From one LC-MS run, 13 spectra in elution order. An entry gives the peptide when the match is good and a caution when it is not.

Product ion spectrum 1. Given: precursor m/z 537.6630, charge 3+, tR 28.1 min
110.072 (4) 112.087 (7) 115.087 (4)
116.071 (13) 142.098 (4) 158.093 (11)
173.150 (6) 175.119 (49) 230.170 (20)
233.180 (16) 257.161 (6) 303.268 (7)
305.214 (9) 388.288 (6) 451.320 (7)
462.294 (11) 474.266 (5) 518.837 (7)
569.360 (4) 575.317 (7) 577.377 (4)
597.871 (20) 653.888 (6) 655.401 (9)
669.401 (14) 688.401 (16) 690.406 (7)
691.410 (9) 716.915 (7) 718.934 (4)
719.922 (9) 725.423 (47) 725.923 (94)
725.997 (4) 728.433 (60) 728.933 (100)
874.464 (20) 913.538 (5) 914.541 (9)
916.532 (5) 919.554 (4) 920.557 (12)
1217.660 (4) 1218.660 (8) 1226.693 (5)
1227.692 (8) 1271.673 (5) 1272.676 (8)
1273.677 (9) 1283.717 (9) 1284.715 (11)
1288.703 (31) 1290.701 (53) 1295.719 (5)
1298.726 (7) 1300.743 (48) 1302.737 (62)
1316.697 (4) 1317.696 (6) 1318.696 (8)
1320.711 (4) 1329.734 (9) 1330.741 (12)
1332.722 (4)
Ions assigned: {"y1": 175.119, "y8": 874.464, "b6++": 597.871, "y6": 688.401, "b7++": 669.401, "b3++": 462.294, "y1-NH3": 158.093, "whole tag": 305.214, "b4++": 518.837, "y5": 575.317, "immonium R-NH3": 112.087, "y2-NH3": 257.161, "y4": 474.266, "b8++": 718.934, "b5++": 569.360}
Sequences that fit:
1) (tmtpro)-K(tmtpro)GEITGE(me)VR (0.65)
2) (tmtpro)-K(tmtpro)GELTGE(me)VR (0.25)
I/L variants: identical fragment masses.
Neutral mass: 1609.967 Da

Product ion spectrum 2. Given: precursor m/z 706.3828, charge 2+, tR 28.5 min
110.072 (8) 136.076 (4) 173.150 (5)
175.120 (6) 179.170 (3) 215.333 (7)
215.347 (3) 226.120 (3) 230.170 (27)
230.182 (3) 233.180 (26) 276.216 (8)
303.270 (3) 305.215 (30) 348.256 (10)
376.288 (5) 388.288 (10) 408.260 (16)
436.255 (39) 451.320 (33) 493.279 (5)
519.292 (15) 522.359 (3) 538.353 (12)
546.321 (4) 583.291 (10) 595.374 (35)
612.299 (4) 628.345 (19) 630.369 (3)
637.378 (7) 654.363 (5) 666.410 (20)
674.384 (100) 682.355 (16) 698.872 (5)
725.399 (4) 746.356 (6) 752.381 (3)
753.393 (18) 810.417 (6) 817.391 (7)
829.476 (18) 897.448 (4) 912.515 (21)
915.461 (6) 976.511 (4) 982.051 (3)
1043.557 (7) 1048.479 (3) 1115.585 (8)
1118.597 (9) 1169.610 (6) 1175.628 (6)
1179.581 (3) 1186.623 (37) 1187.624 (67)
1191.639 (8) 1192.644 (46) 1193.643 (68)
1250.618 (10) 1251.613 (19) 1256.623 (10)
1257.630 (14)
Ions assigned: {"p-CH4SO++": 674.384, "b1": 436.255, "y3": 595.374, "y1": 451.320, "whole tag": 305.215, "y6-CH4SO": 912.515, "y4": 666.410, "b4-CH4SO": 753.393, "y5": 829.476, "a1": 408.260, "b3-CH4SO": 682.355, "b2-CH4SO": 519.292, "y2": 538.353, "b2": 583.291, "b4": 817.391, "b3": 746.356, "b5-CH4SO": 810.417, "immonium Y": 136.076, "b6-CH4SO": 897.448, "y6": 976.511}
Sequences that fit:
1) (tmtpro)-MM(ox)YAGSK(tmtpro) (0.99)
PTMs: a TMTpro tag on the N-terminus, oxidation on M2 and a TMTpro tag on K7; Neutral mass: 1410.751 Da; Order taken from the database: none

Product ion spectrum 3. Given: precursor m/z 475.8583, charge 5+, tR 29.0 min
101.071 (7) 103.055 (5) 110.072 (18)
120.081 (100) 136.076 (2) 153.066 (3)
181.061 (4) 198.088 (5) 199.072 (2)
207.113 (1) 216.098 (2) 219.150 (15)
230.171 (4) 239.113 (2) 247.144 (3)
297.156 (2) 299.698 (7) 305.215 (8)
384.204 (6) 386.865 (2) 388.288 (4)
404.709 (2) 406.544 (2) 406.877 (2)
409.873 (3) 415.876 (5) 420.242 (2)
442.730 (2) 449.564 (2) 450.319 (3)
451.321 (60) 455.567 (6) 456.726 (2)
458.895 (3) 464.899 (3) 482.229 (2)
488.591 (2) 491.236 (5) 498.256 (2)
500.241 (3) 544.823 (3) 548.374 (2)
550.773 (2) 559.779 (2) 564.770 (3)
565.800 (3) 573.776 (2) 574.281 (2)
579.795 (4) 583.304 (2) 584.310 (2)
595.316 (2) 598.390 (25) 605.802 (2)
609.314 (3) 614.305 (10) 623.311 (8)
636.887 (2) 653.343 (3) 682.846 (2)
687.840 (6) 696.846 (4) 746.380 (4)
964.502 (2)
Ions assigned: {"immonium F": 120.081, "y1": 451.321, "y2": 598.390, "immonium H": 110.072, "a2": 219.150, "b12-H2O++": 614.305, "whole tag": 305.215, "b12++": 623.311, "immonium Q": 101.071, "y2++": 299.698, "b3": 384.204, "b13-H2O++": 687.840, "int(QS-H2O)": 198.088, "b12+++": 415.876, "b11++": 579.795, "b14++": 746.380, "b13++": 696.846, "b2": 247.144, "b13+++": 464.899, "b6-H2O": 653.343, "int(HT)": 239.113, "b11+++": 386.865, "b9": 964.502, "b7++": 404.709, "int(QS)": 216.098}
Sequences that fit:
1) FVHTSVHGVGHSFVQSAFK(tmtpro) (0.99)
PTMs: a TMTpro tag on K19; Organism: Homo sapiens; Neutral mass: 2374.255 Da; Order taken from the database: F1-V2, T4-H7, G8-V9, G10-H11, Q15-A17

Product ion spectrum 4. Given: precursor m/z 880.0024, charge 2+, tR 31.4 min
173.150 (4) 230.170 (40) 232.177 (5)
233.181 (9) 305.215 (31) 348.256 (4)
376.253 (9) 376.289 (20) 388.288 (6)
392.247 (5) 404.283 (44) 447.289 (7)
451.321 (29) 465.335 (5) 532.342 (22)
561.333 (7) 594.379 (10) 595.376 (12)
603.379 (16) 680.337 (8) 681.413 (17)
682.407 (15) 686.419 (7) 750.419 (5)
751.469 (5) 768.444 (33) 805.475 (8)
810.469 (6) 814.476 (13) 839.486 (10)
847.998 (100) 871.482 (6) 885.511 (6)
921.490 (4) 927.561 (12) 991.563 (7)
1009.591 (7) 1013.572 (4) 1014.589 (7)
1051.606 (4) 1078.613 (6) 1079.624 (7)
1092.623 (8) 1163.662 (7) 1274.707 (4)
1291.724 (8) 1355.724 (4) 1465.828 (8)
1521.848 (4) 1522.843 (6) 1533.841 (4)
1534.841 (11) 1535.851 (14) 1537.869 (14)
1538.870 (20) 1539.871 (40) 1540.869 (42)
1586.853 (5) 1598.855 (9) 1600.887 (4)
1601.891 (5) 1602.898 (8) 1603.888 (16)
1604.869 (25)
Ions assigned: {"p-CH4SO++": 847.998, "b1": 404.283, "y4": 768.444, "whole tag": 305.215, "y1": 451.321, "b2": 532.342, "a1": 376.289, "y3": 681.413, "b3": 603.379, "b5-CH4SO": 814.476, "b6-CH4SO": 927.561, "y2": 594.379, "y7-CH4SO": 1092.623, "y9-CH4SO": 1291.724, "b4-CH4SO": 686.419, "y8-CH4SO": 1163.662, "y6": 1009.591, "b6": 991.563, "b7-CH4SO": 1014.589, "p-NH3++": 871.482, "b4": 750.419, "y9": 1355.724}
Sequences that fit:
1) (tmtpro)-VQAM(ox)QISSE(me)K(tmtpro) (0.90)
PTMs: a TMTpro tag on the N-terminus, oxidation on M4, methylation on E9 and a TMTpro tag on K10; Organism: Homo sapiens; Neutral mass: 1757.990 Da; Order taken from the database: Q5-I6

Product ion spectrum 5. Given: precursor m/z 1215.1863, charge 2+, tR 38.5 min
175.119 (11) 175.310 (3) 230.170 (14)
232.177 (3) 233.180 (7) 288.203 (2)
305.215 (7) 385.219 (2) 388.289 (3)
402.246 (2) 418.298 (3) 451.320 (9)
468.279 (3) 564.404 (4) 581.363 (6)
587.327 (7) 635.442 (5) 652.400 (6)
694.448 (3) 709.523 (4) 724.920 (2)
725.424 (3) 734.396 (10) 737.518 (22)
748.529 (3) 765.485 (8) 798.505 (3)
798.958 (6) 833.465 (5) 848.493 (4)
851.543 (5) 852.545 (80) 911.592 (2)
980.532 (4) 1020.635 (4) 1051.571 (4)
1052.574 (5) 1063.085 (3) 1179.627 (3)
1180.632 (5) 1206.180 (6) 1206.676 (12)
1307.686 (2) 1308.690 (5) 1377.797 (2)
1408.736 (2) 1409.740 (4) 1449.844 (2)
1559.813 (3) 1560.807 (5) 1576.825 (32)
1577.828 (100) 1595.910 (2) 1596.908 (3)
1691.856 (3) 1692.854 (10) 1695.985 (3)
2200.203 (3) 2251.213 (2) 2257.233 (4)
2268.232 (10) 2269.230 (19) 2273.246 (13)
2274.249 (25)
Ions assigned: {"y14 isotope": 1577.828, "b2": 852.545, "y14": 1576.825, "b1": 737.518, "p-NH3++ isotope": 1206.676, "y1": 175.119, "y15 isotope": 1692.854, "y6": 734.396, "y5": 587.327, "whole tag": 305.215, "p-NH3++": 1206.180, "y9 isotope": 1052.574, "y10 isotope": 1180.632, "y7": 833.465, "y11 isotope": 1308.690, "y12 isotope": 1409.740, "a1": 709.523, "y9": 1051.571, "y8": 980.532, "b4": 1020.635, "y10": 1179.627, "b8++ isotope": 725.424, "b9 isotope": 1596.908, "y15": 1691.856, "y2": 288.203, "y3-NH3": 385.219, "y3": 402.246, "b7": 1377.797, "b8++": 724.920, "y11": 1307.686, "y12": 1408.736, "b9": 1595.910}
Sequences that fit:
1) (tmtpro)-K(tmtpro)DPATQQAFVFGQNLR at M+1 (0.99)
PTMs: a TMTpro tag on the N-terminus and a TMTpro tag on K1; Organism: Homo sapiens; Neutral mass: 2428.358 Da (M+1 peak); Order taken from the database: P3-A4, G12-Q13

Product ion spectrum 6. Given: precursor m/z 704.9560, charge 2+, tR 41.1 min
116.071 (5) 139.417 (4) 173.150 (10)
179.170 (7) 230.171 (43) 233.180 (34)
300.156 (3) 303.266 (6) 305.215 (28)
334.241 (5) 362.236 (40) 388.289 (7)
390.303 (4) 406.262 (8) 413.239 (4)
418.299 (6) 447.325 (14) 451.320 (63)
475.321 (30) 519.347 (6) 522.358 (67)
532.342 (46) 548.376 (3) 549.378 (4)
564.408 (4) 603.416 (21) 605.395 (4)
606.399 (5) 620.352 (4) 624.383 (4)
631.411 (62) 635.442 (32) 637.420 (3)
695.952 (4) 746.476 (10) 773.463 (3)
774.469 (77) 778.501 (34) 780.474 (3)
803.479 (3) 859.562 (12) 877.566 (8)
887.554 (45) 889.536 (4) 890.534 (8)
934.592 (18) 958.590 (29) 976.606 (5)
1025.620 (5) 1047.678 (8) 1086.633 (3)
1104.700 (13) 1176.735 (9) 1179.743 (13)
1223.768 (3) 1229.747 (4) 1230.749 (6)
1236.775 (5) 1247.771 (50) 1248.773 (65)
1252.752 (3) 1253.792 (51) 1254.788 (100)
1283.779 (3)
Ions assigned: {"b5": 774.469, "y2": 522.358, "y1": 451.320, "b4": 631.411, "b3": 532.342, "b6": 887.554, "b1": 362.236, "y4": 778.501, "y3": 635.442, "b2": 475.321, "b7": 958.590, "whole tag": 305.215, "a4": 603.416, "y6": 934.592, "a2": 447.325, "y5-H2O": 859.562, "a5": 746.476, "y5": 877.566, "y7": 1047.678, "a1": 334.241, "p-H2O++": 695.952, "int(LGVE(me))": 413.239, "int(GVE(me))": 300.156}
Sequences that fit:
1) (tmtpro)-GLGVE(me)IAK(tmtpro) (0.90)
PTMs: a TMTpro tag on the N-terminus, methylation on E5 and a TMTpro tag on K8; Organism: Homo sapiens; Neutral mass: 1407.897 Da; Order taken from the database: none

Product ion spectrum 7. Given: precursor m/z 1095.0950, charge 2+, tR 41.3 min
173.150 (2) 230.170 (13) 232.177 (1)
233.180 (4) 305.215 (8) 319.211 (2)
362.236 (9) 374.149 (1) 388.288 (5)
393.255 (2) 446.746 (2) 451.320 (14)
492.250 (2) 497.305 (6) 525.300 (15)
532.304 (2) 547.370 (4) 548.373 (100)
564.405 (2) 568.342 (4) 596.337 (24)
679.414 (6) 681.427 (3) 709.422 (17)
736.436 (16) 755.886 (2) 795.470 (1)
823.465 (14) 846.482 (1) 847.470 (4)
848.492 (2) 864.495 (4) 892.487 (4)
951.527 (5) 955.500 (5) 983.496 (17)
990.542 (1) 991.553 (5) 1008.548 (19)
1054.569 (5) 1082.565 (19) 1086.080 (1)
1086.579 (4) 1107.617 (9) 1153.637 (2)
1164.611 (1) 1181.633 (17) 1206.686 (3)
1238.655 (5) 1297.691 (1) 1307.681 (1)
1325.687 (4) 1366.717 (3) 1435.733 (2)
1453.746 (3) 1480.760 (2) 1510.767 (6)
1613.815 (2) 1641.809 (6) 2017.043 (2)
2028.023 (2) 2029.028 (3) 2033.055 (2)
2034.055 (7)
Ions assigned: {"y2": 548.373, "b3": 596.337, "b7": 1082.565, "y7": 1008.548, "b8": 1181.633, "b4": 709.422, "b6": 983.496, "y4": 736.436, "b2": 525.300, "b5": 823.465, "y1": 451.320, "y8": 1107.617, "b1": 362.236, "whole tag": 305.215, "b12": 1510.767, "y3": 679.414, "b13": 1641.809, "a2": 497.305, "a6": 955.500, "a7": 1054.569, "b9": 1238.655, "y6": 951.527, "y5-NH3": 847.470, "p-NH3++": 1086.579, "y5": 864.495, "a3": 568.342, "b10": 1325.687, "a4": 681.427, "b11": 1453.746, "y9": 1206.686, "y10": 1366.717, "y11": 1480.760, "b11-H2O": 1435.733, "a13": 1613.815, "a8": 1153.637, "b8-NH3": 1164.611, "p-H2O++": 1086.080, "a5": 795.470, "y7-H2O": 990.542, "b10-H2O": 1307.681, "a10": 1297.691, "int(NC(cam)V)": 374.149}
Sequences that fit:
1) (tmtpro)-GYALNC(cam)VVGSQGMPK(tmtpro) (0.99)
PTMs: a TMTpro tag on the N-terminus, carbamidomethylation on C6 and a TMTpro tag on K15; Organism: Homo sapiens; Neutral mass: 2188.175 Da; Order taken from the database: none

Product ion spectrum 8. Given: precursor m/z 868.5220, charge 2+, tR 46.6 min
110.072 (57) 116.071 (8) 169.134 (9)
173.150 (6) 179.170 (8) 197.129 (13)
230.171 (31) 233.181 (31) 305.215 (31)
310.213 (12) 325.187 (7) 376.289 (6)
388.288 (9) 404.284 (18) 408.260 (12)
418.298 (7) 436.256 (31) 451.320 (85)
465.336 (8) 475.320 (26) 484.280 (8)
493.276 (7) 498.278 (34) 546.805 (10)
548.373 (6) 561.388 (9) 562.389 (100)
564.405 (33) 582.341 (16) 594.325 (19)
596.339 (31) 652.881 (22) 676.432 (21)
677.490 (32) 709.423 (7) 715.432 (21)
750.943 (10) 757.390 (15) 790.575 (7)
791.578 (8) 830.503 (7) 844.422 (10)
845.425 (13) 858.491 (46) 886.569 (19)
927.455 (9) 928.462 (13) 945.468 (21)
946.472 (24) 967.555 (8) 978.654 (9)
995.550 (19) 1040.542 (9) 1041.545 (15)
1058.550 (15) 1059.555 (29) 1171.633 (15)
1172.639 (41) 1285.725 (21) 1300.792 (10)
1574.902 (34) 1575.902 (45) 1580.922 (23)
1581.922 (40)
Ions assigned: {"y1": 451.320, "b8 isotope": 1172.639, "y2": 564.405, "y3": 677.490, "b1": 436.256, "whole tag": 305.215, "b7 isotope": 1059.555, "b6 isotope": 946.472, "b6": 945.468, "b3": 594.325, "b7": 1058.550, "b4": 757.390, "b7-H2O isotope": 1041.545, "b8": 1171.633, "b6-H2O isotope": 928.462, "b5 isotope": 845.425, "a1": 408.260, "b5": 844.422, "b6-H2O": 927.455, "y6": 978.654, "b7-H2O": 1040.542, "y4 isotope": 791.578, "y4": 790.575, "b2": 493.276}
Sequences that fit:
1) (tmtpro)-MGTYSTILIK(tmtpro) at M+1 (0.90)
2) (tmtpro)-MGTYSTLLIK(tmtpro) at M+1 (0.05)
I/L variants: identical fragment masses.
PTMs: a TMTpro tag on the N-terminus and a TMTpro tag on K10; Neutral mass: 1735.029 Da (M+1 peak); Order taken from the database: none

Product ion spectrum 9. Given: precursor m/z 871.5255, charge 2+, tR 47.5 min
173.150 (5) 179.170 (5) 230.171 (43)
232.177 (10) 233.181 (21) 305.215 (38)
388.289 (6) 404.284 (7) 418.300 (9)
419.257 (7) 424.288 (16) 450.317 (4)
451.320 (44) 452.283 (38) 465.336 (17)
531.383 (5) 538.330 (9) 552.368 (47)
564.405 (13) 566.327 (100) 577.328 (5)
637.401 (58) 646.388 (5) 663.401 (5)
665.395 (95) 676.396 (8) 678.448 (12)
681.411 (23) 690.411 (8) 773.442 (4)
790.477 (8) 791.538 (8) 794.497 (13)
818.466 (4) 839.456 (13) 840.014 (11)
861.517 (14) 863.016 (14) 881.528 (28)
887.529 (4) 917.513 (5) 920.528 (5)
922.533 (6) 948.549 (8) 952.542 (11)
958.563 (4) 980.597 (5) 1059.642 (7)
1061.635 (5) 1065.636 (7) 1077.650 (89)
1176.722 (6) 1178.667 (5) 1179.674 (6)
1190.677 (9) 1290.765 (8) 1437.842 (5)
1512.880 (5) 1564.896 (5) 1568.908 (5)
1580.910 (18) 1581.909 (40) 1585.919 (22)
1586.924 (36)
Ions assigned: none made
Sequences that fit: no reliable match
Neutral mass: 1741.036 Da

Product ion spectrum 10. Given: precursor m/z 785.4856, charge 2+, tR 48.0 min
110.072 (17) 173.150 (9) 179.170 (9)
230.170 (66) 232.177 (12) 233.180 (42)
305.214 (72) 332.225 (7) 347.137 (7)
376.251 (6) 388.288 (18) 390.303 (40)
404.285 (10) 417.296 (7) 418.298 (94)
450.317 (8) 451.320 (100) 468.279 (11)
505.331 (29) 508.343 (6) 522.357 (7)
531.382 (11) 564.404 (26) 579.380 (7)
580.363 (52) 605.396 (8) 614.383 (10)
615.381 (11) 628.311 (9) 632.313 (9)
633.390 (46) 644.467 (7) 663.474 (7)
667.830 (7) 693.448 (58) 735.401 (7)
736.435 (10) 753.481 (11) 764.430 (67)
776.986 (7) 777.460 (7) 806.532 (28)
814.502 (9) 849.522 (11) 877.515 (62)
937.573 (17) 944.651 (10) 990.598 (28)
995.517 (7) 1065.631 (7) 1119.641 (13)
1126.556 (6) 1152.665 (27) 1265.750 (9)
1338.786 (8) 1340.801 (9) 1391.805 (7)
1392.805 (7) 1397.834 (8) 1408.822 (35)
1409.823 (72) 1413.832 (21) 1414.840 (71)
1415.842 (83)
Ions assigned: none made
Sequences that fit: no reliable match
Neutral mass: 1568.957 Da

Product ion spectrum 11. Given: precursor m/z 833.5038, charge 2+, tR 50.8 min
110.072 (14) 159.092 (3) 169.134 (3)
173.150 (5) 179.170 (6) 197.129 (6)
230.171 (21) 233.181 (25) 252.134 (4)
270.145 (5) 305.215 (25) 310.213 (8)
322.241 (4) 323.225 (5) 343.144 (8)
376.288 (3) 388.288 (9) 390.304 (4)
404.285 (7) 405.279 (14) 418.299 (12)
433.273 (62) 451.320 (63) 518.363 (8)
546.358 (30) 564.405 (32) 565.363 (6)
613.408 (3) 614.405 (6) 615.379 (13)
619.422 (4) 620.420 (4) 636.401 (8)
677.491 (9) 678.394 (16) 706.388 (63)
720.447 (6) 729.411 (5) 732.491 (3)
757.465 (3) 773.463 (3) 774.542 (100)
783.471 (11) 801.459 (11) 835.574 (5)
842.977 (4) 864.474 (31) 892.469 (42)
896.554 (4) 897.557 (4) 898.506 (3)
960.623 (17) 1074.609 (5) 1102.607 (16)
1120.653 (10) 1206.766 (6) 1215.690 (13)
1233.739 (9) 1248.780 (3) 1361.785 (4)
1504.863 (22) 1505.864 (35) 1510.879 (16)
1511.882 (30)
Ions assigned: {"y4": 774.542, "b3": 706.388, "y1": 451.320, "b1": 433.273, "b4": 892.469, "y2": 564.405, "a4": 864.474, "b2": 546.358, "whole tag": 305.215, "y5": 960.623, "b6": 1102.607, "a3": 678.394, "a1": 405.279, "b7": 1215.690, "y6": 1120.653, "y3": 677.491, "y7": 1233.739, "a2": 518.363, "a6": 1074.609, "immonium W": 159.092}
Sequences that fit:
1) (tmtpro)-QLC(cam)WPLLK(tmtpro) (0.99)
PTMs: a TMTpro tag on the N-terminus, carbamidomethylation on C3 and a TMTpro tag on K8; Organism: Homo sapiens; Neutral mass: 1664.993 Da; Order taken from the database: none

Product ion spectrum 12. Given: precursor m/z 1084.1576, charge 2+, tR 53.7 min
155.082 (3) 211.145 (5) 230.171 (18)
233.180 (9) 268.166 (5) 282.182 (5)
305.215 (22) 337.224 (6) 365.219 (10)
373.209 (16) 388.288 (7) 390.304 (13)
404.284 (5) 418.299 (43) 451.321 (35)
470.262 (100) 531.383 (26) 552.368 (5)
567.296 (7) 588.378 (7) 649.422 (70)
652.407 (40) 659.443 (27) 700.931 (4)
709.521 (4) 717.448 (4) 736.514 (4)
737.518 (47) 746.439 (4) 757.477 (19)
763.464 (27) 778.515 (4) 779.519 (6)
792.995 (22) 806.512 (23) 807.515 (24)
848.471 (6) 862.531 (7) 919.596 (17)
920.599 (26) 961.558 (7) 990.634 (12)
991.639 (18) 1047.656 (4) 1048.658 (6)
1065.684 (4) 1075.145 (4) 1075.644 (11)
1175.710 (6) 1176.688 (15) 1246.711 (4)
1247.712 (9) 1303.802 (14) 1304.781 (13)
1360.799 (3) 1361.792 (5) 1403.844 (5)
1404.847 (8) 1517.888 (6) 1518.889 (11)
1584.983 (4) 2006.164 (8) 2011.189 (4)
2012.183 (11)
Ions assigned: {"y3": 649.422, "b1": 418.299, "y1": 451.321, "y4": 763.464, "b3": 659.443, "b2": 531.383, "b5 isotope": 920.599, "b4 isotope": 807.515, "b4": 806.512, "whole tag": 305.215, "b6 isotope": 991.639, "b5": 919.596, "a1": 390.304, "b6": 990.634, "y9 isotope": 1247.712, "y5": 862.531, "b7 isotope": 1048.658, "b8": 1175.710, "a4 isotope": 779.519, "y2": 552.368, "a4": 778.515, "y4-NH3": 746.439, "y9": 1246.711, "b7": 1047.656}
Sequences that fit:
1) (tmtpro)-LLQFLAGQQVNPTK(tmtpro) at M+2 (0.95)
PTMs: a TMTpro tag on the N-terminus and a TMTpro tag on K14; Organism: Homo sapiens; Neutral mass: 2166.301 Da (M+2 peak); Order taken from the database: none

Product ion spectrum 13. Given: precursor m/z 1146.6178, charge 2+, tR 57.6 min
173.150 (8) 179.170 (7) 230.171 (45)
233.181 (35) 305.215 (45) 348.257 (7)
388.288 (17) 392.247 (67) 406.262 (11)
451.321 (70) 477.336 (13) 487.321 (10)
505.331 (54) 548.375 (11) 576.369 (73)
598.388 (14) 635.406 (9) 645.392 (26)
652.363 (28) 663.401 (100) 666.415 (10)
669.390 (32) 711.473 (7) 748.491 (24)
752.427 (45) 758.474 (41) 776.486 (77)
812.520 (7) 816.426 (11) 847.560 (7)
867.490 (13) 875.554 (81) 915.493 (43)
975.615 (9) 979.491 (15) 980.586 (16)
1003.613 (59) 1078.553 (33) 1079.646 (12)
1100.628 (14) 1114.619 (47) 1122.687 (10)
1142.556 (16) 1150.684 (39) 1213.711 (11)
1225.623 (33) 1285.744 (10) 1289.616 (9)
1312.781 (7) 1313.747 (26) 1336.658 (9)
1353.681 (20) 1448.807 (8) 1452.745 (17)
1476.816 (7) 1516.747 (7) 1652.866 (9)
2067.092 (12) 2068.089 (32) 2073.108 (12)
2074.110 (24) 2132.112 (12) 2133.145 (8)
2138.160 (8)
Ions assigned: {"b4": 663.401, "b6": 875.554, "b5": 776.486, "b3": 576.369, "y1": 451.321, "b1": 392.247, "b7": 1003.613, "b2": 505.331, "p-CH4SO++": 1114.619, "y3-CH4SO": 752.427, "whole tag": 305.215, "y4-CH4SO": 915.493, "b5-H2O": 758.474, "b8": 1150.684, "y6-CH4SO": 1225.623, "y5-CH4SO": 1078.553, "y2": 669.390, "y2-NH3": 652.363, "b9": 1313.747, "b4-H2O": 645.392, "a5": 748.491, "y7-CH4SO": 1353.681, "y8-CH4SO": 1452.745, "y5": 1142.556, "y4": 979.491, "a2": 477.336, "a3": 548.375, "y3": 816.426, "a9": 1285.744, "b2-H2O": 487.321, "a8": 1122.687, "y6": 1289.616, "a4": 635.406, "y10-CH4SO": 1652.866, "a7": 975.615, "a10": 1448.807, "b10": 1476.816, "a6": 847.560, "y8": 1516.747}
Sequences that fit:
1) (tmtpro)-SLASIVQFYYM(ox)W(diox)K(tmtpro) (0.90)
PTMs: a TMTpro tag on the N-terminus, oxidation on M11, dioxidation on W12 and a TMTpro tag on K13; Organism: Homo sapiens; Neutral mass: 2291.221 Da; Order taken from the database: none

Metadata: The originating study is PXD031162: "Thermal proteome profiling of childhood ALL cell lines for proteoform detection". The sample derives from Homo sapiens. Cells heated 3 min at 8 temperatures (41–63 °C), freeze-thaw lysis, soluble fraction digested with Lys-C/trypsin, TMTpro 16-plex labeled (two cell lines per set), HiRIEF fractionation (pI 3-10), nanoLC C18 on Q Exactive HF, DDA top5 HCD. Conditions of this sample: material: cells; health: childhood B cell precursor acute lymphoblastic leukemia; extract: soluble protein after heat treatment; fraction: 56. Enzyme used for proteolysis: trypsin. Fragmentation was carried out by HCD, with Q Exactive HF as the instrument.